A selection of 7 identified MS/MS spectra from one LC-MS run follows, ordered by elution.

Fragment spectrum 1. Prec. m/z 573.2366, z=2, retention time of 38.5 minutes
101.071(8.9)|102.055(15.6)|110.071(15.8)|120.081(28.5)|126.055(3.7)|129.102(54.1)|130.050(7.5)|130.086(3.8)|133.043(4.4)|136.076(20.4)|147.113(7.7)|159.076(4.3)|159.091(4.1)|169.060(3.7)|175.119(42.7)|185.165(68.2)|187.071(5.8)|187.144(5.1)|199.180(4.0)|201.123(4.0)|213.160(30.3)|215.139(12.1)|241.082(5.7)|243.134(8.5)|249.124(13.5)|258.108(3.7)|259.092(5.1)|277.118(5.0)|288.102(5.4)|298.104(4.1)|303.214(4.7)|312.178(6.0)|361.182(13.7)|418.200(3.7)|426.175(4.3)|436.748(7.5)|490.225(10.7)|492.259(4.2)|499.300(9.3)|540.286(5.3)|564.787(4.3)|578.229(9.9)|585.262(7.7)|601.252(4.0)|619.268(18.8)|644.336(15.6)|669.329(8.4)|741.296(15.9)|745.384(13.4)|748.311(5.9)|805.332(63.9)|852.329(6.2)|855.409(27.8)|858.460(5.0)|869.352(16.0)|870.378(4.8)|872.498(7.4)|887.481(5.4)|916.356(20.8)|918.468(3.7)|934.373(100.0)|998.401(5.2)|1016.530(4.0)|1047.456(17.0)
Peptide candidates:
1. FEQYC[+57.0215]NER (prob. 99%)
Calculated monoisotopic mass: 1144.4608 Da | Precursor error: -1.8 ppm | Intensity explained: 23% | Cleavages seen: 6 of 7 | Protein: Serine/threonine-protein phosphatase 6 regulatory subunit 3 (DPMN_013024, A0A9D4N859) | Residues: 311-318
Assigned peaks:
101.071(8.9) imm(Q)|102.055(15.6) imm(E)|110.071(15.8) ?|120.081(28.5) imm(F)|126.055(3.7) ?|129.102(54.1) ?|130.050(7.5) ?|130.086(3.8) ?|133.043(4.4) imm(C(cam))|136.076(20.4) imm(Y)|147.113(7.7) ?|159.076(4.3) ?|159.091(4.1) ?|169.060(3.7) ?|175.119(42.7) y(1)|185.165(68.2) ?|187.071(5.8) ?|187.144(5.1) ?|199.180(4.0) ?|201.123(4.0) ?|213.160(30.3) ?|215.139(12.1) ?|241.082(5.7) ?|243.134(8.5) ?|249.124(13.5) a(2)|258.108(3.7) ?|259.092(5.1) ?|277.118(5.0) b(2)|288.102(5.4) ?|298.104(4.1) ?|303.214(4.7) ?|312.178(6.0) ?|361.182(13.7) ?|418.200(3.7) y(3)|426.175(4.3) y(6)-H2O++|436.748(7.5) ?|490.225(10.7) ?|492.259(4.2) ?|499.300(9.3) ?|540.286(5.3) ?|564.787(4.3) ?|578.229(9.9) y(4)|585.262(7.7) ?|601.252(4.0) ?|619.268(18.8) ?|644.336(15.6) ?|669.329(8.4) ?|741.296(15.9) y(5)|745.384(13.4) ?|748.311(5.9) ?|805.332(63.9) ?|852.329(6.2) y(6)-NH3|855.409(27.8) ?|858.460(5.0) ?|869.352(16.0) y(6)|870.378(4.8) ?|872.498(7.4) ?|887.481(5.4) ?|916.356(20.8) ?|918.468(3.7) ?|934.373(100.0) ?|998.401(5.2) y(7)|1016.530(4.0) ?|1047.456(17.0) ?

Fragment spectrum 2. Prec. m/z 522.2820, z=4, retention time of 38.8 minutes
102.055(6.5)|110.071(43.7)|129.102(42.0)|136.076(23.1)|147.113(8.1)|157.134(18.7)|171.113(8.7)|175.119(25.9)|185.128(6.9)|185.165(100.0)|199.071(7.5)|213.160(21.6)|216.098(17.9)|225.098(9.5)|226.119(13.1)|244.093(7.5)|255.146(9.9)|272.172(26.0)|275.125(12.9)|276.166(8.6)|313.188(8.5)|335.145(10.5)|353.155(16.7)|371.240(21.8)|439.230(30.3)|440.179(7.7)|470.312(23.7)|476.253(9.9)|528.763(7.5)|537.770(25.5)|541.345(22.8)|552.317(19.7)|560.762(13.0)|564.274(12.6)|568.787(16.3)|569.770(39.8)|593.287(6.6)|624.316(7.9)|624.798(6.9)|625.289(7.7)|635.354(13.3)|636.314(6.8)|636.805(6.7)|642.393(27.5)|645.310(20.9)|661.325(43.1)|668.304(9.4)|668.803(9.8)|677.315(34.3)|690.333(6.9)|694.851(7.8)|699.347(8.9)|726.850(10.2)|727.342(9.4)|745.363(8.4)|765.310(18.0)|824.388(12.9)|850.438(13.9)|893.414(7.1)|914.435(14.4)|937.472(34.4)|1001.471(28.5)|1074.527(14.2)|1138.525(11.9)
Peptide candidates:
1. GTDRYGDKKPQPTTAVVPR (prob. 90%)
Calculated monoisotopic mass: 2085.0967 Da | Precursor error: +1.0 ppm | Intensity explained: 19% | Cleavages seen: 8 of 18 | Protein: TAR DNA-binding protein 43 (DPMN_175724, A0A9D4E8P3) | Residues: 260-278
Assigned peaks:
102.055(6.5) ?|110.071(43.7) ?|129.102(42.0) ?|136.076(23.1) imm(Y)|147.113(8.1) ?|157.134(18.7) ?|171.113(8.7) ?|175.119(25.9) y(1)|185.128(6.9) ?|185.165(100.0) ?|199.071(7.5) ?|213.160(21.6) ?|216.098(17.9) ?|225.098(9.5) ?|226.119(13.1) ?|244.093(7.5) ?|255.146(9.9) y(2)-NH3|272.172(26.0) y(2)|275.125(12.9) ?|276.166(8.6) ?|313.188(8.5) y(6)-NH3++|335.145(10.5) ?|353.155(16.7) ?|371.240(21.8) y(3)|439.230(30.3) ?|440.179(7.7) ?|470.312(23.7) y(4)|476.253(9.9) ?|528.763(7.5) ?|537.770(25.5) ?|541.345(22.8) y(5)|552.317(19.7) ?|560.762(13.0) ?|564.274(12.6) ?|568.787(16.3) ?|569.770(39.8) ?|593.287(6.6) ?|624.316(7.9) ?|624.798(6.9) ?|625.289(7.7) ?|635.354(13.3) ?|636.314(6.8) ?|636.805(6.7) ?|642.393(27.5) y(6)|645.310(20.9) ?|661.325(43.1) ?|668.304(9.4) ?|668.803(9.8) ?|677.315(34.3) ?|690.333(6.9) ?|694.851(7.8) ?|699.347(8.9) ?|726.850(10.2) ?|727.342(9.4) ?|745.363(8.4) ?|765.310(18.0) b(7)|824.388(12.9) ?|850.438(13.9) ?|893.414(7.1) b(8)|914.435(14.4) ?|937.472(34.4) ?|1001.471(28.5) ?|1074.527(14.2) ?|1138.525(11.9) ?

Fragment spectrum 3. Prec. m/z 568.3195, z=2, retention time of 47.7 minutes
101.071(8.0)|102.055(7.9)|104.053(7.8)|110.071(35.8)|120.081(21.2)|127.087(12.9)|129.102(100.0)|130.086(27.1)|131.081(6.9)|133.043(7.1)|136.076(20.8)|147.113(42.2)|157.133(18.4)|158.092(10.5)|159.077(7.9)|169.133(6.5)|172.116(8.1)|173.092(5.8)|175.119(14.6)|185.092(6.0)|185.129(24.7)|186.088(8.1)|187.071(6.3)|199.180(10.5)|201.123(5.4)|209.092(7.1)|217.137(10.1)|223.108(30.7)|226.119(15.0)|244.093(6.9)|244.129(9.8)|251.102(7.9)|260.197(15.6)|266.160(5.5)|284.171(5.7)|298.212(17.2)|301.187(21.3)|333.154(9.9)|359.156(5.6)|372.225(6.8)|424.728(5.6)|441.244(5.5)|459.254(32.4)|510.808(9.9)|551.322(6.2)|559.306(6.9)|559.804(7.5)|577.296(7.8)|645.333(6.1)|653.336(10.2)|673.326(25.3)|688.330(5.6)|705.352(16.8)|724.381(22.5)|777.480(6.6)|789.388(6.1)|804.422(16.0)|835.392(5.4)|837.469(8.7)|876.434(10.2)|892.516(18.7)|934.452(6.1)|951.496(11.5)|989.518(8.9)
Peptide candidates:
1. DKDKEFLLK (prob. 99%)
Calculated monoisotopic mass: 1134.6285 Da | Precursor error: -3.5 ppm | Intensity explained: 36% | Cleavages seen: 5 of 8 | Protein: NADPH--cytochrome P450 reductase (DPMN_010013, A0A9D4MY10) | Residues: 394-402
Assigned peaks:
101.071(8.0) ?|102.055(7.9) imm(E)|104.053(7.8) ?|110.071(35.8) ?|120.081(21.2) imm(F)|127.087(12.9) ?|129.102(100.0) y(1)-H2O|130.086(27.1) y(1)-NH3|131.081(6.9) ?|133.043(7.1) ?|136.076(20.8) ?|147.113(42.2) y(1)|157.133(18.4) ?|158.092(10.5) ?|159.077(7.9) ?|169.133(6.5) ?|172.116(8.1) ?|173.092(5.8) ?|175.119(14.6) ?|185.092(6.0) ?|185.129(24.7) ?|186.088(8.1) ?|187.071(6.3) ?|199.180(10.5) ?|201.123(5.4) ?|209.092(7.1) ?|217.137(10.1) ?|223.108(30.7) ?|226.119(15.0) b(2)-H2O|244.093(6.9) ?|244.129(9.8) b(2)|251.102(7.9) ?|260.197(15.6) y(2)|266.160(5.5) ?|284.171(5.7) ?|298.212(17.2) ?|301.187(21.3) ?|333.154(9.9) ?|359.156(5.6) b(3)|372.225(6.8) int. KDK|424.728(5.6) ?|441.244(5.5) ?|459.254(32.4) ?|510.808(9.9) y(8)++|551.322(6.2) ?|559.306(6.9) ?|559.804(7.5) p-NH3++|577.296(7.8) ?|645.333(6.1) ?|653.336(10.2) ?|673.326(25.3) ?|688.330(5.6) ?|705.352(16.8) ?|724.381(22.5) ?|777.480(6.6) y(6)|789.388(6.1) ?|804.422(16.0) ?|835.392(5.4) ?|837.469(8.7) ?|876.434(10.2) b(7)|892.516(18.7) y(7)|934.452(6.1) ?|951.496(11.5) ?|989.518(8.9) b(8)

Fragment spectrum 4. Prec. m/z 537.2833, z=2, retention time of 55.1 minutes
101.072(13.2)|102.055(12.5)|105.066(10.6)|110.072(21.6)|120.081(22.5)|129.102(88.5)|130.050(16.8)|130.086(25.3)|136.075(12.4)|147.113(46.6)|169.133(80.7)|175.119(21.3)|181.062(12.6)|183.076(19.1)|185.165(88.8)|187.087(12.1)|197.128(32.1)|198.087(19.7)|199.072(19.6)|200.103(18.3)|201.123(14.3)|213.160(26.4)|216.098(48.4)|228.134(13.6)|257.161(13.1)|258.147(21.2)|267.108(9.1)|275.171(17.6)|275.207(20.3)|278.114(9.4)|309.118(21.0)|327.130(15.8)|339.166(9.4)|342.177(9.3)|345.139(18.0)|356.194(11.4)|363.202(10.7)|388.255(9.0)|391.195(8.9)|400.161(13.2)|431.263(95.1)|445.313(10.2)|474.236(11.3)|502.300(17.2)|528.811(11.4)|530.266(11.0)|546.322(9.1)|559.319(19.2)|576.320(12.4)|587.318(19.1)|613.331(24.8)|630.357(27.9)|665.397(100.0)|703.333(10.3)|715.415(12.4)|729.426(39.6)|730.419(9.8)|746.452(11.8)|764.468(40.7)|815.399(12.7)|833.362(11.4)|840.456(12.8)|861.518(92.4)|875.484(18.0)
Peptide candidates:
1. [+42.0106]-SSQVQNLQK (prob. 99%)
Calculated monoisotopic mass: 1072.5513 Da | Precursor error: +0.7 ppm | Intensity explained: 30% | Cleavages seen: 7 of 8 | Protein: Guanine nucleotide-binding protein subunit gamma (DPMN_000919, A0A9D4RSB3) | Residues: 2-10
Assigned peaks:
101.072(13.2) imm(Q)|102.055(12.5) a(1)|105.066(10.6) ?|110.072(21.6) ?|120.081(22.5) ?|129.102(88.5) y(1)-H2O|130.050(16.8) b(1)|130.086(25.3) y(1)-NH3|136.075(12.4) ?|147.113(46.6) y(1)|169.133(80.7) ?|175.119(21.3) ?|181.062(12.6) ?|183.076(19.1) ?|185.165(88.8) ?|187.087(12.1) ?|197.128(32.1) ?|198.087(19.7) ?|199.072(19.6) b(2)-H2O|200.103(18.3) ?|201.123(14.3) ?|213.160(26.4) ?|216.098(48.4) ?|228.134(13.6) ?|257.161(13.1) y(2)-H2O|258.147(21.2) y(2)-NH3|267.108(9.1) ?|275.171(17.6) y(2)|275.207(20.3) ?|278.114(9.4) ?|309.118(21.0) ?|327.130(15.8) b(3)-H2O|339.166(9.4) ?|342.177(9.3) int. VQN|345.139(18.0) b(3)|356.194(11.4) int. QVQ|363.202(10.7) ?|388.255(9.0) y(3)|391.195(8.9) ?|400.161(13.2) ?|431.263(95.1) ?|445.313(10.2) ?|474.236(11.3) ?|502.300(17.2) y(4)|528.811(11.4) ?|530.266(11.0) ?|546.322(9.1) ?|559.319(19.2) ?|576.320(12.4) ?|587.318(19.1) ?|613.331(24.8) y(5)-NH3|630.357(27.9) y(5)|665.397(100.0) ?|703.333(10.3) ?|715.415(12.4) ?|729.426(39.6) y(6)|730.419(9.8) ?|746.452(11.8) ?|764.468(40.7) ?|815.399(12.7) ?|833.362(11.4) ?|840.456(12.8) y(7)-NH3|861.518(92.4) ?|875.484(18.0) ?

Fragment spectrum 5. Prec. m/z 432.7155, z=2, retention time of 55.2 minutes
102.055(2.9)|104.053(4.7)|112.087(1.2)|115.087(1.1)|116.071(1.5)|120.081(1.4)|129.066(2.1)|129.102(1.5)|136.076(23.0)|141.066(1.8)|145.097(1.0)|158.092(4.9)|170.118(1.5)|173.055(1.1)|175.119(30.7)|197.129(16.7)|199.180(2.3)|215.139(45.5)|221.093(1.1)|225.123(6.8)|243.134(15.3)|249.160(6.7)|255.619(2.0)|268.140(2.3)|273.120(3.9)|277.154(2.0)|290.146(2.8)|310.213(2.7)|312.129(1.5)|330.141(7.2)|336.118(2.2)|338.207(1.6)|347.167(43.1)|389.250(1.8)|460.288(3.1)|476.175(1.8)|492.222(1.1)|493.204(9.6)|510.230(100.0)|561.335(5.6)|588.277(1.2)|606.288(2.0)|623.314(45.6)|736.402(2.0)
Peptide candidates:
1. DGMTALTR (prob. 90%)
Calculated monoisotopic mass: 863.4171 Da | Precursor error: -0.8 ppm | Intensity explained: 13% | Cleavages seen: 5 of 7 | Protein: Amine oxidase domain-containing protein (DPMN_036976, A0A9D4MCL2) | Residues: 316-323
Assigned peaks:
102.055(2.9) ?|104.053(4.7) imm(M)|112.087(1.2) imm(R-NH3)|115.087(1.1) ?|116.071(1.5) ?|120.081(1.4) ?|129.066(2.1) ?|129.102(1.5) ?|136.076(23.0) ?|141.066(1.8) ?|145.097(1.0) ?|158.092(4.9) y(1)-NH3|170.118(1.5) ?|173.055(1.1) b(2)|175.119(30.7) y(1)|197.129(16.7) ?|199.180(2.3) ?|215.139(45.5) ?|221.093(1.1) ?|225.123(6.8) ?|243.134(15.3) ?|249.160(6.7) ?|255.619(2.0) ?|268.140(2.3) ?|273.120(3.9) ?|277.154(2.0) ?|290.146(2.8) ?|310.213(2.7) ?|312.129(1.5) ?|330.141(7.2) ?|336.118(2.2) ?|338.207(1.6) ?|347.167(43.1) ?|389.250(1.8) y(3)|460.288(3.1) y(4)|476.175(1.8) ?|492.222(1.1) ?|493.204(9.6) ?|510.230(100.0) ?|561.335(5.6) y(5)|588.277(1.2) ?|606.288(2.0) ?|623.314(45.6) ?|736.402(2.0) ?

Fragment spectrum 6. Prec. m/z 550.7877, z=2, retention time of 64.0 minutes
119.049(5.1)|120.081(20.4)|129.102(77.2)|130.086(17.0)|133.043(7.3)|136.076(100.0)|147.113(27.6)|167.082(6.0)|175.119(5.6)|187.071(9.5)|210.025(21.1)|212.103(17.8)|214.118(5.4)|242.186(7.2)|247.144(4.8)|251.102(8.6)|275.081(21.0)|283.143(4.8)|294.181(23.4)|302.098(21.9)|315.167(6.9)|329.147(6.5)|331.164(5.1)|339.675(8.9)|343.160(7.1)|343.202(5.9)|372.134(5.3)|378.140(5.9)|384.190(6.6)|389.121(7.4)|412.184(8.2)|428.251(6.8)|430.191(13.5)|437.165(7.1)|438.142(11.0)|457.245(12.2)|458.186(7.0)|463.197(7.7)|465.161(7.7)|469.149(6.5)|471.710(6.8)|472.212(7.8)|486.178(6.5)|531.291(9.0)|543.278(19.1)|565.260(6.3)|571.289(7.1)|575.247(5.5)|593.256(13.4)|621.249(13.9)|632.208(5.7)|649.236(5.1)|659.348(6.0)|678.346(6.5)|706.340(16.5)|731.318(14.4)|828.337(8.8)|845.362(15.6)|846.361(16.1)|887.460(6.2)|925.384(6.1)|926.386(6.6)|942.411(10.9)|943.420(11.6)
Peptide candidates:
1. VNDLQGALDR (prob. 90%)
Calculated monoisotopic mass: 1099.5622 Da | Precursor error: -1.2 ppm | Intensity explained: 6% | Cleavages seen: 5 of 9 | Protein: IF rod domain-containing protein (DPMN_107716, A0A9D4QLA8) | Residues: 288-297
Assigned peaks:
119.049(5.1) ?|120.081(20.4) ?|129.102(77.2) ?|130.086(17.0) ?|133.043(7.3) ?|136.076(100.0) ?|147.113(27.6) ?|167.082(6.0) ?|175.119(5.6) y(1)|187.071(9.5) ?|210.025(21.1) ?|212.103(17.8) ?|214.118(5.4) b(2)|242.186(7.2) ?|247.144(4.8) ?|251.102(8.6) ?|275.081(21.0) ?|283.143(4.8) ?|294.181(23.4) ?|302.098(21.9) ?|315.167(6.9) ?|329.147(6.5) b(3)|331.164(5.1) ?|339.675(8.9) ?|343.160(7.1) ?|343.202(5.9) ?|372.134(5.3) ?|378.140(5.9) ?|384.190(6.6) ?|389.121(7.4) ?|412.184(8.2) ?|428.251(6.8) ?|430.191(13.5) ?|437.165(7.1) ?|438.142(11.0) ?|457.245(12.2) y(4)-NH3|458.186(7.0) ?|463.197(7.7) ?|465.161(7.7) ?|469.149(6.5) ?|471.710(6.8) ?|472.212(7.8) ?|486.178(6.5) ?|531.291(9.0) y(5)|543.278(19.1) ?|565.260(6.3) ?|571.289(7.1) ?|575.247(5.5) ?|593.256(13.4) ?|621.249(13.9) ?|632.208(5.7) ?|649.236(5.1) ?|659.348(6.0) y(6)|678.346(6.5) ?|706.340(16.5) ?|731.318(14.4) ?|828.337(8.8) ?|845.362(15.6) ?|846.361(16.1) ?|887.460(6.2) y(8)|925.384(6.1) ?|926.386(6.6) ?|942.411(10.9) ?|943.420(11.6) ?
Further peaks fit a co-eluting peptide: IKGEDYPNC[+57.0215]NYFK/3 at m/z 549.92, with y(1) 147.113, b(2) 242.186, y(2) 294.181, b(4) 428.251, b(5) 543.278, y(4) 571.289, b(6) 706.340, y(5) 731.318, y(6) 845.362, y(7) 942.411

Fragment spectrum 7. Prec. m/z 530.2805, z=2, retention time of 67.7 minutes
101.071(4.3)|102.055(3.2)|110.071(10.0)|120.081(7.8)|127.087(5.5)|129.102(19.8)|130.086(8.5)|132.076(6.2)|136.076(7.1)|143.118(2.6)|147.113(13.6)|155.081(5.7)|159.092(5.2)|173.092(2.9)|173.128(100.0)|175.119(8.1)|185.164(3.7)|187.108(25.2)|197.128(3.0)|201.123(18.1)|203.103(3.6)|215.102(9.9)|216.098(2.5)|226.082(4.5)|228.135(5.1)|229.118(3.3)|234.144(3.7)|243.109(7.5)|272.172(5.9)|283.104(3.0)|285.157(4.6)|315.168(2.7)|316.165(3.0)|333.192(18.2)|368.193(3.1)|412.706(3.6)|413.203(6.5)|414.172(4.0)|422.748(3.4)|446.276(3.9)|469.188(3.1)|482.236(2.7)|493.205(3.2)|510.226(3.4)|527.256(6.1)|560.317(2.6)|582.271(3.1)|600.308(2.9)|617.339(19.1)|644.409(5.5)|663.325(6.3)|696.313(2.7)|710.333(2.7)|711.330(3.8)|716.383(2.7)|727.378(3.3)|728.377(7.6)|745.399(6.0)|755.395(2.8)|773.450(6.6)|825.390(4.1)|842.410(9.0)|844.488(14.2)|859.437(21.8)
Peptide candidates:
1. SLNQGNLWK (prob. 99%)
Calculated monoisotopic mass: 1058.5509 Da | Precursor error: -4.2 ppm | Intensity explained: 58% | Cleavages seen: 7 of 8 | Protein: MAM domain-containing protein (DPMN_011717, A0A9D4S260) | Residues: 30-38
Assigned peaks:
101.071(4.3) imm(Q)|102.055(3.2) ?|110.071(10.0) ?|120.081(7.8) ?|127.087(5.5) ?|129.102(19.8) y(1)-H2O|130.086(8.5) y(1)-NH3|132.076(6.2) ?|136.076(7.1) ?|143.118(2.6) ?|147.113(13.6) y(1)|155.081(5.7) ?|159.092(5.2) imm(W)|173.092(2.9) ?|173.128(100.0) a(2)|175.119(8.1) ?|185.164(3.7) ?|187.108(25.2) ?|197.128(3.0) ?|201.123(18.1) b(2)|203.103(3.6) ?|215.102(9.9) ?|216.098(2.5) ?|226.082(4.5) ?|228.135(5.1) int. LN|229.118(3.3) ?|234.144(3.7) ?|243.109(7.5) int. NQ|272.172(5.9) ?|283.104(3.0) ?|285.157(4.6) int. GNL|315.168(2.7) b(3)|316.165(3.0) y(2)-NH3|333.192(18.2) y(2)|368.193(3.1) ?|412.706(3.6) ?|413.203(6.5) ?|414.172(4.0) int. NQGN|422.748(3.4) ?|446.276(3.9) y(3)|469.188(3.1) ?|482.236(2.7) b(5)-H2O|493.205(3.2) ?|510.226(3.4) ?|527.256(6.1) ?|560.317(2.6) y(4)|582.271(3.1) ?|600.308(2.9) y(5)-NH3|617.339(19.1) y(5)|644.409(5.5) ?|663.325(6.3) ?|696.313(2.7) ?|710.333(2.7) ?|711.330(3.8) ?|716.383(2.7) ?|727.378(3.3) b(7)|728.377(7.6) y(6)-NH3|745.399(6.0) y(6)|755.395(2.8) ?|773.450(6.6) ?|825.390(4.1) ?|842.410(9.0) y(7)-NH3|844.488(14.2) ?|859.437(21.8) y(7)

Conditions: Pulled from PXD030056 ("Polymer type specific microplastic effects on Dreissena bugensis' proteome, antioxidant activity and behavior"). Species: Dreissena rostriformis bugensis. The sample: material: digestive gland. Cleavage enzyme: trypsin. Instrument: Q Exactive HF-X.